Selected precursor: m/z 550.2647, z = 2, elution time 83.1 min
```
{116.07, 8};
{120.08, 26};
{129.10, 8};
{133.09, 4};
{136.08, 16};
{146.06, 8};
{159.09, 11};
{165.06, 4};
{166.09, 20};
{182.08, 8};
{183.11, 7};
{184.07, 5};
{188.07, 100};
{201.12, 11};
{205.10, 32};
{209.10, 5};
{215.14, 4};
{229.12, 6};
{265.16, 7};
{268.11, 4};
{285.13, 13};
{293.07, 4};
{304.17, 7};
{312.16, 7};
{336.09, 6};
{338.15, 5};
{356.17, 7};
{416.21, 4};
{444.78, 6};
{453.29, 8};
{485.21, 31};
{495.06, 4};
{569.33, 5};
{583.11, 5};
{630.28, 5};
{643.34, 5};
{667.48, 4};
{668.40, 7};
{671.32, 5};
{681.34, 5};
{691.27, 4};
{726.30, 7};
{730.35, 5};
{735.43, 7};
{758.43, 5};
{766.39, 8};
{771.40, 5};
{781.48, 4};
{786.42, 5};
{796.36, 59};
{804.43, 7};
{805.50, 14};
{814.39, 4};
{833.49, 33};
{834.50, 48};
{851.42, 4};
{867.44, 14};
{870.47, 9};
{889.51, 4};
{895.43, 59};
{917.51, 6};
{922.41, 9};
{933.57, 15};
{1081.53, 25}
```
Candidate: FHAEPVDVW
Confidence: 99%
Mods: none
Elemental formula: C53H70N12O14
Monoisotopic mass: 1098.5134 Da
Precursor mass error: +1.3 ppm
Explained intensity: 35%
Organism: Homo sapiens
Annotated peaks: {"895.43": "b(8)", "796.36": "b(7)", "205.10": "y(1)", "485.21": "b(4)", "120.08": "imm. F", "867.44": "a(8)", "285.13": "b(2)", "159.09": "imm. W", "356.17": "b(3)", "312.16": "PVD internal", "304.17": "y(2)", "681.34": "b(6)", "338.15": "HAE internal"}

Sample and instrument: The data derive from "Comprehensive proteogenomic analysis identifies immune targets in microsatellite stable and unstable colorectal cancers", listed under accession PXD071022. The material is from Homo sapiens. Sample conditions: material: primary tumor tissue (colon); clinical group: colorectal adenocarcinoma; extract: HLA class I peptides (W6/32 immunoprecipitation). The peptides were analyzed without enzymatic digestion. The instrument in this experiment was Orbitrap Ascend.